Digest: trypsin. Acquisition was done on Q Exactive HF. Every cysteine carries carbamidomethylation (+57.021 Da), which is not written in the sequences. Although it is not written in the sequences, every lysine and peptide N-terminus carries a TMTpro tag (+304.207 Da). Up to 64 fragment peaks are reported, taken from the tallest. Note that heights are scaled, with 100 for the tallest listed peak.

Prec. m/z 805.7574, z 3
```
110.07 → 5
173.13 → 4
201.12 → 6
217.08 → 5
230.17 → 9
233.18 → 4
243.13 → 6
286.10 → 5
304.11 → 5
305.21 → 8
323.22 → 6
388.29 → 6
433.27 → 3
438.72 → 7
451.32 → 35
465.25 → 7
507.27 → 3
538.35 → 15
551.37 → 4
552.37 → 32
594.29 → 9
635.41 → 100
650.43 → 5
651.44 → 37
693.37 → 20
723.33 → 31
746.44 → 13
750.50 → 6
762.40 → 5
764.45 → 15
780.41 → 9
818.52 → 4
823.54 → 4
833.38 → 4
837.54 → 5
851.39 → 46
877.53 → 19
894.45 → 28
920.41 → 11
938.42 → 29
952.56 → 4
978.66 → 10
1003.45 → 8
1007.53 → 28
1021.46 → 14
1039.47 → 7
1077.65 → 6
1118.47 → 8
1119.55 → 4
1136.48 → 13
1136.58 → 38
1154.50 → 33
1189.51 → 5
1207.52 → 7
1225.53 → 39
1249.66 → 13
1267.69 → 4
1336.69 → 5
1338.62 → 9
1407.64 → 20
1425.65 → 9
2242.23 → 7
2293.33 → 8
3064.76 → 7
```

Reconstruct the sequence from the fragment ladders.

The precursor at m/z 805.7574 with charge 3+ has a neutral mass of 2414.250 Da.

y series, C-terminal end first, starting from the mass of water plus a proton (19.018):
y1 451.32: +432.30 = K(+304.21)
y2 538.35: +87.03 = S
y3 635.41: +97.06 = P
y4 764.45: +129.04 = E
y5 877.53: +113.08 = L/I
y7 1077.65: +200.12 = a gap (could be L/I + S, or T + V, in either order)
Last y ion to MH+: 1337.61 = a gap of unknown composition

b series read N-terminus first; origin at a proton (1.007):
b1 465.25: +464.24 = C(+57.02) with the terminal +304.21
b2 594.29: +129.04 = E
b3 723.33: +129.04 = E
b4 851.39: +128.06 = Q
b5 938.42: +87.03 = S
b6 1039.47: +101.05 = T
b7 1154.50: +115.03 = D
b8 1225.53: +71.03 = A
b9 1338.62: +113.09 = L/I
b10 1425.65: +87.03 = S

From b 1425.65, y 877.53 and the neutral mass: 113.08 = L/I

The spectrum is assigned to CEEQSTDAISIIEPSK, calculated mass 2414.250 Da. Telling L from I takes more than these masses.

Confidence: 99%
Fragment matches: y3 635.41 | b4 851.39 | b8 1225.53 | y1 451.32 | b7 1154.50 | b3 723.33 | b5 938.42 | b10-18 1407.64 | y5 877.53 | y4 764.45 | y2 538.35 | b6-18 1021.46 | b7-18 1136.48 | y4-18 746.44 | b5-18 920.41 | b10 1425.65 | b9 1338.62 | b2 594.29 | whole tag 305.21 | b8-18 1207.52 | b6 1039.47 | b1 465.25 | internal-IS 201.12 | internal-IE 243.13 | y7 1077.65 | internal-STD 304.11 | internal-TD 217.08 | internal-STD-18 286.10 | b4-18 833.38 | internal-IS-28 173.13